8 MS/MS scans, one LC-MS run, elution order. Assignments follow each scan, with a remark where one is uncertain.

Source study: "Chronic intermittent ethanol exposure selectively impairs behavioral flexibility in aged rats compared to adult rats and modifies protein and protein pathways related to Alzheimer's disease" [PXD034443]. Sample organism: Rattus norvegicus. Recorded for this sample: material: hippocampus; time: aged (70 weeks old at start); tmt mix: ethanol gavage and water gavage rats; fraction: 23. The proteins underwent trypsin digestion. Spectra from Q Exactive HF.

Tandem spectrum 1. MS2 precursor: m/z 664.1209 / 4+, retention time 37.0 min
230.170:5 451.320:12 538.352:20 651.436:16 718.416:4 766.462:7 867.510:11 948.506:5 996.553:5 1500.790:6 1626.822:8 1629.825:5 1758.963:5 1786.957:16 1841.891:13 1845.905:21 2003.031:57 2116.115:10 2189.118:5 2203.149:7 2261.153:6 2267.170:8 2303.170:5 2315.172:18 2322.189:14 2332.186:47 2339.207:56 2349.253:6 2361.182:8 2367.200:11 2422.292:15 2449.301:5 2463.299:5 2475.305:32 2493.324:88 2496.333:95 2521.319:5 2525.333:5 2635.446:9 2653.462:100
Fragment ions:
ion	m/z
y1 +K[TMTpro]	451.320
y2 +S	538.352
y3 +L	651.436
y4 +D	766.462
y5 +T	867.510
y6 +E	996.553
b3 +[TMTpro]-RQE	718.416
b5 +TE	948.506
b9	1786.957
b11 +TD	2003.031
b12 +L	2116.115
b13 +S	2203.149
a9	1758.963
p	2653.462
Shortlist:
* [TMTpro]-RQETENK[TMTpro]YETDLSK[TMTpro] [0.99]
Mods: a TMTpro tag on the N-terminus, a TMTpro tag on K7 and a TMTpro tag on K14

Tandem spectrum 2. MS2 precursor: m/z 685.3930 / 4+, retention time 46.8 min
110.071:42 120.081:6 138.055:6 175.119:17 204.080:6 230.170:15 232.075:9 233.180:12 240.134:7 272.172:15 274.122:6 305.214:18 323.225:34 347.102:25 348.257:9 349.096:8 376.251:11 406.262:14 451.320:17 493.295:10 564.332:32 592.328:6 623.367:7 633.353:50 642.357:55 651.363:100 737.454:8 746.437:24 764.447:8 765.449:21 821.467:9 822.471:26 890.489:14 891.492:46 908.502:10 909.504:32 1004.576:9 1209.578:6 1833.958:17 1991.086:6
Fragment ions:
ion	m/z
y1 +K[TMTpro]	451.320
b1 +[TMTpro]-A	376.251
y8-H2O^2	564.332
a1	348.257
intact tag	305.214
Shortlist:
* [TMTpro]-AAAAENLESK[TMTpro]PEQAPTAK[TMTpro] [0.55]

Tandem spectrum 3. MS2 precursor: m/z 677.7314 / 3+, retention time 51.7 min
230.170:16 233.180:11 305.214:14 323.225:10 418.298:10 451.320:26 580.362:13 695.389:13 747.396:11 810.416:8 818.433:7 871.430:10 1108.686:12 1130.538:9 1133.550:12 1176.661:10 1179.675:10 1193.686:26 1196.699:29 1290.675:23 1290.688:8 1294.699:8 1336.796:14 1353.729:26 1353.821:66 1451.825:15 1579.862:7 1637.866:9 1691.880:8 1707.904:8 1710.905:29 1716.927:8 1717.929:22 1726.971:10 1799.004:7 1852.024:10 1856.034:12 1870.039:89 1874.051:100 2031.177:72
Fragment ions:
ion	m/z
y1 +K[TMTpro]	451.320
y2 +E	580.362
y3 +D	695.389
y4 +D	810.416
b1 +[TMTpro]-L	418.298
b4 +K[TMTpro]EE	1108.686
b6 +LD	1336.796
b7 +D	1451.825
p	2031.177
intact tag	305.214
Shortlist:
* [TMTpro]-LK[TMTpro]EELDDEK[TMTpro] [0.90]
Mods: a TMTpro tag on the N-terminus, a TMTpro tag on K2 and a TMTpro tag on K9

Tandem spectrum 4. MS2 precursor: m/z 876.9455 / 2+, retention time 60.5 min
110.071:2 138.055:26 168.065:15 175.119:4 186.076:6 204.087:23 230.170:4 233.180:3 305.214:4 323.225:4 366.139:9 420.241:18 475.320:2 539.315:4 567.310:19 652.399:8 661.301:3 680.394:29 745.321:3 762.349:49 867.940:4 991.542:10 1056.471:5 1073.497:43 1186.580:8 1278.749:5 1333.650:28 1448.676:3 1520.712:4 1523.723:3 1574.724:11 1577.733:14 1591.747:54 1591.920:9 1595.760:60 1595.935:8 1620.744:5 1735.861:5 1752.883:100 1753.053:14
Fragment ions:
ion	m/z
y1 +R	175.119
y6	661.301
y7 +T	762.349
y10 +PVD	1073.497
y11 +L	1186.580
y12 +F	1333.650
b1 +[TMTpro]-D	420.241
b2 +F	567.310
b3 +L	680.394
b6 +PVD	991.542
y7-NH3	745.321
y10-NH3	1056.471
a2	539.315
a3	652.399
p-H2O^2	867.940
p	1752.883
intact tag	305.214
Shortlist:
* [TMTpro]-DFLPVDTSNNNGR [0.99]
Mods: a TMTpro tag on the N-terminus; Protein: protein-tyrosine-phosphatase (Ptprd, A0ABK0LD14)

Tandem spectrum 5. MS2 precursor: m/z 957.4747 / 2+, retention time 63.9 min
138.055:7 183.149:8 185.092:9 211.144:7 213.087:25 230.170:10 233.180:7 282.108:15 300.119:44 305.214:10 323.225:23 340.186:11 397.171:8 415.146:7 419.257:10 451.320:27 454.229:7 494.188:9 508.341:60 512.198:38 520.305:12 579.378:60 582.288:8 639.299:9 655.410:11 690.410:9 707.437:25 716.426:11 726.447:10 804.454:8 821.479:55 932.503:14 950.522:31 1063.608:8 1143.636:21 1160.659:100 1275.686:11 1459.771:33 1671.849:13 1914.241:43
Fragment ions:
ion	m/z
y1 +K[TMTpro]	451.320
y2 +G	508.341
y3 +A	579.378
y4 +Q	707.437
y5 +N	821.479
y6 +E	950.522
y7 +L	1063.608
y8 +P	1160.659
y9 +D	1275.686
y11 +PS	1459.771
y13 +PD	1671.849
y4-NH3	690.410
y5-NH3	804.454
y6-H2O	932.503
y8-NH3	1143.636
int PL-CO	183.149
int PS	185.092
int PL	211.144
int PD	213.087
int DPS-H2O	282.108
int DPS	300.119
int PLE	340.186
int PDPS	397.171
int DPSD	415.146
int PLEN	454.229
int PDPSD	512.198
int PLENQ	582.288
int PSDPLE	639.299
intact tag	305.214
Shortlist:
* [Acetyl]-AEPDPSDPLENQAGK[TMTpro] [0.99]
Mods: acetylation on the N-terminus and a TMTpro tag on K15; Protein: NAD-dependent protein deacetylase (Sirt2, A6J9K9)

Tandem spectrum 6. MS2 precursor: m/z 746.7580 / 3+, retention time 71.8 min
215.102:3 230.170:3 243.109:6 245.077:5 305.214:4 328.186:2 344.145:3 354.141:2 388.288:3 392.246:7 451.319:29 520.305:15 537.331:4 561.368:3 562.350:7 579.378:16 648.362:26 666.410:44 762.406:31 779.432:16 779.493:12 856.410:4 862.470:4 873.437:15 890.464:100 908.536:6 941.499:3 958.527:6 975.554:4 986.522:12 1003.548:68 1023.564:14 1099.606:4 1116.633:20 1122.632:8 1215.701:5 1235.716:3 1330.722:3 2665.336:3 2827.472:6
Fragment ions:
ion	m/z
y1 +K[TMTpro]	451.319
y2 +Q	579.378
y3 +S	666.410
y4 +L	779.493
y5 +E	908.536
y6 +D	1023.564
y7 +V	1122.632
y8 +L	1235.716
b1 +[TMTpro]-S	392.246
b2 +Q	520.305
b3 +Q	648.362
b4 +N	762.406
b5 +Q	890.464
b6 +L	1003.548
b7 +L	1116.633
b8 +V	1215.701
b9 +D	1330.722
y2-H2O	561.368
y2-NH3	562.350
b5-NH3	873.437
b6-NH3	986.522
b7-NH3	1099.606
a5	862.470
a6	975.554
int VD	215.102
int QN	243.109
int DE	245.077
int LVD	328.186
int VDE	344.145
intact tag	305.214
Shortlist:
* [TMTpro]-SQQNQLLVDELSQK[TMTpro] [0.99]
Mods: a TMTpro tag on the N-terminus and a TMTpro tag on K14; Protein: Kinesin heavy chain isoform 5A (Kif5a, Q6QLM7)

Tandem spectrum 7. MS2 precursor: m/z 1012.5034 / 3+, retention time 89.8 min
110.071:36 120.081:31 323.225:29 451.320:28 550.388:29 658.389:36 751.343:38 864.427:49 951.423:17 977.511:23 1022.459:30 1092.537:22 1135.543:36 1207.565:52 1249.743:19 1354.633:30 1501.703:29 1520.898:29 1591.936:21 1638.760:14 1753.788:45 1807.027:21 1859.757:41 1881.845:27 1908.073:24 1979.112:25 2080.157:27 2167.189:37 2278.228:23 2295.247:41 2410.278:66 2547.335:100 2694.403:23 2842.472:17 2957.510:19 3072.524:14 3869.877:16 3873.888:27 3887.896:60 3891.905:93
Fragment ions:
ion	m/z
y1 +K[TMTpro]	451.320
y2 +V	550.388
b4	751.343
b6 +AE	951.423
b7 +A	1022.459
b8 +I	1135.543
Shortlist:
* [TMTpro]-TDDDAEAIC[Carbamidomethyl]SMC[Carbamidomethyl]NALTTAQIVK[TMTpro] [0.90]
Mods: a TMTpro tag on the N-terminus, carbamidomethylation on C9, carbamidomethylation on C12 and a TMTpro tag on K22; Protein: Unconventional myosin-Va (Myo5a, Q9QYF3)

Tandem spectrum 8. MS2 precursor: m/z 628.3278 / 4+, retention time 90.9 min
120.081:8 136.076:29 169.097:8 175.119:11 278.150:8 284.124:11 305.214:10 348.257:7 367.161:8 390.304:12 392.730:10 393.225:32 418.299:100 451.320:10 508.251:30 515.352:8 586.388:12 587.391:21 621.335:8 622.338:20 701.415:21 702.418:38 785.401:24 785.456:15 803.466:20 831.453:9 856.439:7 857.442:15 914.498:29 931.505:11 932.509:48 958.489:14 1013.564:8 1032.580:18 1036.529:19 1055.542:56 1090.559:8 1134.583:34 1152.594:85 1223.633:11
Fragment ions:
ion	m/z
y1 +R	175.119
y3 +FA	393.225
y4 +D	508.251
y5 +I	621.335
b1 +[TMTpro]-L	418.299
b2 +P	515.352
b3 +A	586.388
b4 +D	701.415
b6 +TE	931.505
a1	390.304
int PAD	284.124
imm(F)	120.081
imm(Y)	136.076
intact tag	305.214
Shortlist:
* [TMTpro]-LPADTEVVC[Carbamidomethyl]APPTAYIDFAR [0.90]
Mods: a TMTpro tag on the N-terminus and carbamidomethylation on C9